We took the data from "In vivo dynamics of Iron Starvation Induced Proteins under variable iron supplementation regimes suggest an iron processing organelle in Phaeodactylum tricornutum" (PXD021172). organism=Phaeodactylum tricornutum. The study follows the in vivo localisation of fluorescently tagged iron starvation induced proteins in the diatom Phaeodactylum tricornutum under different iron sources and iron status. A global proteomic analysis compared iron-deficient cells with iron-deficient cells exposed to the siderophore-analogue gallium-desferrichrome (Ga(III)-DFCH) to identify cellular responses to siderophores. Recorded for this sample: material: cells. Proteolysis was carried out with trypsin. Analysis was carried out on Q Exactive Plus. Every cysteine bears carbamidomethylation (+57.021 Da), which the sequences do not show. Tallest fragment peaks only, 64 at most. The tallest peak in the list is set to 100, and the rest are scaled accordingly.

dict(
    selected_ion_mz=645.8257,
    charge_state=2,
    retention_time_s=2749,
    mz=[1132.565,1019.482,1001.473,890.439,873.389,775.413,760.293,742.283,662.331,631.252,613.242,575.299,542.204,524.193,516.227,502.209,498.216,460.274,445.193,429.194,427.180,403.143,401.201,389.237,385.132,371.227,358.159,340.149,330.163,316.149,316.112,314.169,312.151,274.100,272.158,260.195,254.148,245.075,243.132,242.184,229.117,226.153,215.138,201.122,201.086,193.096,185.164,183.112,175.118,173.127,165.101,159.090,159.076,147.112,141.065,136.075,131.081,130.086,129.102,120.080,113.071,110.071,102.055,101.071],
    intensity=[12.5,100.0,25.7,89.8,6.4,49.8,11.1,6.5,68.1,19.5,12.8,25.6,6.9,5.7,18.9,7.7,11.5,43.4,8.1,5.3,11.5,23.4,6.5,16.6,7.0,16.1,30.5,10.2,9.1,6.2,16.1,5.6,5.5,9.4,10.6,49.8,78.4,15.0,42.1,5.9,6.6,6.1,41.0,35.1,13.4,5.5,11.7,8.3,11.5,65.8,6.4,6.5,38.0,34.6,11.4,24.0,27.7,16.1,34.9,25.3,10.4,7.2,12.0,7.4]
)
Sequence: ASIEDLSDAELK [99%]
Modified residues: none | Mass error: +1.4 ppm | Bonds covered: 10 of 11 | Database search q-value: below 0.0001 | Stretches of unproven order: A1-S2
Identified fragments: 102.055 -> E immonium; 129.102 -> y1-H2O; 130.086 -> y1-NH3; 131.081 -> a2; 141.065 -> b2-H2O; 147.112 -> y1; 159.076 -> b2; 173.127 -> internal-SI-CO; 183.112 -> internal-SI-H2O; 201.086 -> internal-AE; 201.122 -> internal-SI; 215.138 -> internal-IE-CO; 229.117 -> internal-DL; 242.184 -> y2-H2O; 243.132 -> internal-IE; 245.075 -> internal-ED; 254.148 -> b3-H2O; 260.195 -> y2; 272.158 -> b3; 274.100 -> internal-SDA; 312.151 -> internal-SIE-H2O; 314.169 -> internal-AEL; 316.112 -> internal-DAE; 316.149 -> internal-DLS; 330.163 -> internal-SIE; 340.149 -> internal-IED-H2O; 358.159 -> internal-IED; 371.227 -> y3-H2O; 389.237 -> y3; 401.201 -> b4; 403.143 -> internal-SDAE; 429.194 -> internal-DAEL; 445.193 -> internal-SIED; 460.274 -> y4; 498.216 -> b5-H2O; 516.227 -> b5; 575.299 -> y5; 662.331 -> y6; 775.413 -> y7; 890.439 -> y8; 1001.473 -> y9-H2O; 1019.482 -> y9; 1132.565 -> y10